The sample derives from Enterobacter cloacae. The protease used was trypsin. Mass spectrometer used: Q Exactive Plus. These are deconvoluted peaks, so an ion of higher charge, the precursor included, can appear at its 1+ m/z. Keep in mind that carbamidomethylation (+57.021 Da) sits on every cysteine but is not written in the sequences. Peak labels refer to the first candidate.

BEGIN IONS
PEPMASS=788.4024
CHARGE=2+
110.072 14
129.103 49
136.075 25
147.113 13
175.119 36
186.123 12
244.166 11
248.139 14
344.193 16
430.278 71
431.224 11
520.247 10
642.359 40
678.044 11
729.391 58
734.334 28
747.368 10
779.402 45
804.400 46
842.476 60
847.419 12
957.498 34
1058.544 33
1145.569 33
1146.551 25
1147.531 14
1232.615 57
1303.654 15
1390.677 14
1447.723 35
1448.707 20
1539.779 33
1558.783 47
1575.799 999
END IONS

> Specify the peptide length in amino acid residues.
Length: 16 residues.

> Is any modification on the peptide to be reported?
Nope.

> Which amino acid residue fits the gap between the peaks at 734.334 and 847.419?
Observed difference: 113.085. Matching residue: leucine or isoleucine (L/I). Residue mass: 113.084.

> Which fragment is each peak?
175.119 y1 | 430.278 y4 | 642.359 y6 | 729.391 y7 | 842.476 y8 | 957.498 y9 | 1058.544 y10 | 1145.569 y11 | 1232.615 y12 | 1303.654 y13 | 1390.677 y14 | 1447.723 y15 | 186.123 b2 | 344.193 b4 | 431.224 b5 | 734.334 b8 | 847.419 b9 | 779.402 precursor-H2O++ | 1575.799 precursor

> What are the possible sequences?
KGSASSTDLSPDAIAR
Confidence: 99%

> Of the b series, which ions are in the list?
b2, b4, b5, b8 and b9.

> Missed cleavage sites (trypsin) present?
1 left uncut: after K1.

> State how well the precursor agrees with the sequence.
Calculation gives m/z 788.4023, hence an error of +0.1 ppm.